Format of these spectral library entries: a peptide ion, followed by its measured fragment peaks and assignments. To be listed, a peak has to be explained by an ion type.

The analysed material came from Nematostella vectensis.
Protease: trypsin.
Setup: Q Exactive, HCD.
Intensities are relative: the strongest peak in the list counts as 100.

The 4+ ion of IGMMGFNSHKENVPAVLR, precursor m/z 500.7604
<peaks>
(143.1178 14) "a2",
(171.1127 12) "b2",
(175.1192 30) "y1",
(278.1840 31) "y5(2+)",
(288.2030 19) "y2",
(302.1532 7) "b3",
(387.2715 11) "y3",
(458.3085 26) "y4",
(555.3615 100) "y5",
(784.4202 31) "y14(2+)",
(849.9399 20) "y15(2+)",
(897.5179 13) "y8",
(1025.6111 8) "y9"
</peaks>
Probability: 0.99

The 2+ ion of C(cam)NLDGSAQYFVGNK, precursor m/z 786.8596
<peaks>
(120.0809 8) "Imm-F",
(129.1024 29) "y1-H2O",
(130.0862 7) "y1-NH3",
(133.0430 31) "a1",
(136.0756 5) "Imm-Y",
(147.1126 15) "y1",
(200.1027 2) "internal AQ",
(200.1390 4) "internal NL-CO",
(228.1343 4) "internal NL",
(244.1290 4) "y2-NH3",
(247.0859 4) "a2",
(257.0698 5) "b2-H2O",
(258.0540 25) "b2-NH3",
(261.1557 10) "y2",
(275.0807 100) "b2",
(283.1413 10) "internal YF-CO",
(286.1394 2) "internal LDG",
(301.1502 4) "y3-NH3",
(311.1396 4) "internal YF",
(318.1769 48) "y3",
(360.1696 5) "a3",
(370.1544 2) "b3-H2O",
(371.1376 9) "b3-NH3",
(388.1644 27) "b3",
(417.2459 31) "y4",
(486.1635 11) "b4-NH3",
(503.1910 8) "b4",
(543.1859 2) "b5-NH3",
(564.3131 28) "y5",
(727.3767 22) "y6",
(829.3141 2) "b8-NH3",
(838.4131 5) "y7-NH3",
(855.4368 9) "y7",
(926.4702 14) "y8",
(992.3815 4) "b9-NH3",
(1013.5034 9) "y9",
(1070.5243 35) "y10",
(1168.5326 4) "y11-NH3",
(1185.5522 36) "y11",
(1298.6324 18) "y12"
</peaks>
Probability: 0.99

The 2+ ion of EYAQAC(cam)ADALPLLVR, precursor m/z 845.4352
<peaks>
(136.0754 18) "Imm-Y",
(157.1335 17) "internal AL-CO",
(175.1190 31) "y1",
(185.1281 7) "internal AL",
(200.1027 40) "internal AQ",
(232.0747 4) "internal AC(cam)",
(265.1184 35) "a2",
(271.1402 8) "internal AQA",
(274.1872 14) "y2",
(275.1019 10) "b2-H2O",
(293.1131 26) "b2",
(346.1394 28) "b3-H2O",
(363.1654 22) "internal YAQ",
(364.1512 11) "b3",
(387.2706 16) "y3",
(418.1362 4) "internal AC(cam)AD",
(474.1992 18) "b4-H2O",
(492.2096 10) "b4",
(500.3536 3) "y4",
(545.2358 16) "b5-H2O",
(563.2450 9) "b5",
(580.3830 4) "y5-NH3",
(597.4080 100) "y5",
(654.8562 16) "y12-H2O(2+)",
(710.4944 22) "y6",
(781.5284 39) "y7",
(896.5541 42) "y8",
(967.5911 45) "y9",
(1127.6246 84) "y10",
(1198.6614 81) "y11",
(1309.6998 8) "y12-NH3",
(1326.7101 12) "y12",
(1397.7618 6) "y13"
</peaks>
Probability: 0.99